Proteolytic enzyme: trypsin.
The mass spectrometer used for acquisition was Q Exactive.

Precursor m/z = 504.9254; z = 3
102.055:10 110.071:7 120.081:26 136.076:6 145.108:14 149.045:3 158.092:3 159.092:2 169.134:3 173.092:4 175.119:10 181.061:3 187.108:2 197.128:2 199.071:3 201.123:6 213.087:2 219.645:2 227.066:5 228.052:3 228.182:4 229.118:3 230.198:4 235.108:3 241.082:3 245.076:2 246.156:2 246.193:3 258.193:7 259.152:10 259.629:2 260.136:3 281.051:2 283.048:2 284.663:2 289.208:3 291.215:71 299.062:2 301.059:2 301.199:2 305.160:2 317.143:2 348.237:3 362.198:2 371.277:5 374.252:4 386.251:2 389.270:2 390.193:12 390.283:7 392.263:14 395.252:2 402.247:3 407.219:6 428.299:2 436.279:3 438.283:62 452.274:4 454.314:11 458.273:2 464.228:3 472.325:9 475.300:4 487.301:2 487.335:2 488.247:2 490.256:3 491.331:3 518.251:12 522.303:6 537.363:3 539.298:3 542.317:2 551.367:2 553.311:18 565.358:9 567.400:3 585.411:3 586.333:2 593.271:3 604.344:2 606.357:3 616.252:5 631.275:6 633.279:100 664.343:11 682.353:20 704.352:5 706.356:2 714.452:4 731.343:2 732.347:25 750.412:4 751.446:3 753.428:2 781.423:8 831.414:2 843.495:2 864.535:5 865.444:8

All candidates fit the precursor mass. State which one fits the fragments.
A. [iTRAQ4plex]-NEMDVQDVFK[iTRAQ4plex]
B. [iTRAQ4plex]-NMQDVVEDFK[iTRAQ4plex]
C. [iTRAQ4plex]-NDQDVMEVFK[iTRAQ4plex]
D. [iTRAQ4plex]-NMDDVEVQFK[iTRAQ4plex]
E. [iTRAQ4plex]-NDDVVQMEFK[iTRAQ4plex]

B

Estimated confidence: very strong
Peak annotations:
- E immonium, 102.055
- F immonium, 120.081
- intact tag, 145.108
- internal VE-CO, 201.123
- y2++, 219.645
- internal ED-H2O, 227.066
- internal VE, 229.118
- internal ED, 245.076
- b1, 259.152
- y1, 291.215
- a2, 362.198
- b2, 390.193
- y2, 438.283
- a3, 490.256
- b3, 518.251
- y3, 553.311
- b4-NH3, 616.252
- b4, 633.279
- y4-H2O, 664.343
- y4, 682.353
- a5, 704.352
- b5, 732.347
- y5, 781.423
- b6, 831.414